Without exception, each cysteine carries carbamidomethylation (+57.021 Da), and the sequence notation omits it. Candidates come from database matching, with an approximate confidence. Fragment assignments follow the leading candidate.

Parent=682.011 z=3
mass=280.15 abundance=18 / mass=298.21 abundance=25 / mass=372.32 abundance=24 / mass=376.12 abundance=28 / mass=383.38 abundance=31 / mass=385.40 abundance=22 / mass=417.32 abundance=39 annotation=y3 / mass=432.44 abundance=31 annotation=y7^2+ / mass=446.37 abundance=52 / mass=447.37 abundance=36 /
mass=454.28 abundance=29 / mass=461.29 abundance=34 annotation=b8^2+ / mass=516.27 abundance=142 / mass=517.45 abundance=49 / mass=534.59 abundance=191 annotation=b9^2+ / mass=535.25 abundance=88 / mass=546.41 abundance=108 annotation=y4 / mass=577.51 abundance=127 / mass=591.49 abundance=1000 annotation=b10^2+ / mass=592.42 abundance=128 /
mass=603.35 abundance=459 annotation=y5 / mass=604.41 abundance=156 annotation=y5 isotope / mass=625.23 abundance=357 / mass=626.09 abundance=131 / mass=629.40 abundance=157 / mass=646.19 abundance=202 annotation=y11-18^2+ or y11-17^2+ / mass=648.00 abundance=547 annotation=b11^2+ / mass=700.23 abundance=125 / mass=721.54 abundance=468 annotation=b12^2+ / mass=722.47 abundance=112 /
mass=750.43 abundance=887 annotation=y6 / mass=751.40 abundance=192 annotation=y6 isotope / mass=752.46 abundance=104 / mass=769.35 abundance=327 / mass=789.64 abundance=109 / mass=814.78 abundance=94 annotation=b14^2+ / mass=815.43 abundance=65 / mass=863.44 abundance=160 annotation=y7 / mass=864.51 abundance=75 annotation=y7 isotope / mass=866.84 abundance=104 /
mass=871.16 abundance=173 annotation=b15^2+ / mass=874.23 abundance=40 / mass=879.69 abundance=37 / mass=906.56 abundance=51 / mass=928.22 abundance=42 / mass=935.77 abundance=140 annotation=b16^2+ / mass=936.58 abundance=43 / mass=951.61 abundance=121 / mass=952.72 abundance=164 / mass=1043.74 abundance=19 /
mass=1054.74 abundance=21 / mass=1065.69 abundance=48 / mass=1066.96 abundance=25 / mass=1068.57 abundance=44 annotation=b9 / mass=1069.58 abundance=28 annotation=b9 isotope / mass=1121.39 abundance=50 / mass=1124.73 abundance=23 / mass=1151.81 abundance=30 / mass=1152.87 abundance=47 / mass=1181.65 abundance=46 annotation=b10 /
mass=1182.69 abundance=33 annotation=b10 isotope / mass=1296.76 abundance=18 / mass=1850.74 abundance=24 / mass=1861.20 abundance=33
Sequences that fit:
1) DEQILHNAM(ox)ILFGEIER, 98%
PTMs: oxidation on M9
Formula: C89H142N24O29S
Intensity explained: 61%
Cleavages seen: 9 of 16
Observed mass: 2043.011 Da
Termini: one end was not made by the enzyme
Residues the ladder does not order: D1-A8

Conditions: Sample from Arabidopsis thaliana. Protein cleavage by trypsin. Mass spectrometer: LTQ Orbitrap Velos. Expect fragment mass errors of up to 0.5 m/z.